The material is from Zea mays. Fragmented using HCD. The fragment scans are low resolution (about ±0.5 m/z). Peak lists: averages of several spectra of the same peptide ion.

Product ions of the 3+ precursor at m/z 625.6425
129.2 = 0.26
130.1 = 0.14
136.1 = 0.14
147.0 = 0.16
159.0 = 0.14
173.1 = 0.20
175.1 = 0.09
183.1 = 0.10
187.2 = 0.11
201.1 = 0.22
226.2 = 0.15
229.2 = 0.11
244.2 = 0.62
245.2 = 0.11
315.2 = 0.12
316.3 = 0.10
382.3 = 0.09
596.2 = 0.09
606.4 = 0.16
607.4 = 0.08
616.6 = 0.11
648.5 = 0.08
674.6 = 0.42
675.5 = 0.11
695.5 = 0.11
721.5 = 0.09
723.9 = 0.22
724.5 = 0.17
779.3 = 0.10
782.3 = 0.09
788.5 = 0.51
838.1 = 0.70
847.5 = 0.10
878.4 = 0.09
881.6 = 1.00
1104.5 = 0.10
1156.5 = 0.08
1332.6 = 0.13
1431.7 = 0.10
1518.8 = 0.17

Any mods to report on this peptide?
Modifications to report: none.

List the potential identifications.
#1 ISVEVPRDEEDGSFAPK | almost certain, 99%

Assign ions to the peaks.
147.0 is y1 +K; 244.2 is y2 +P; 315.2 is y3 +A; 606.4 is y6 +GSF; 721.5 is y7 +D; 674.6 is y12 2+; 723.9 is y13 2+ +V; 788.5 is y14 2+ +E; 838.1 is y15 2+ +V; 881.6 is y16 2+ +S; 201.1 is b2 +IS; 129.2 is y1-H2O; 226.2 is y2-H2O; 779.3 is y14-H2O 2+; 183.1 is b2-H2O; 878.4 is b8-H2O; 173.1 is a2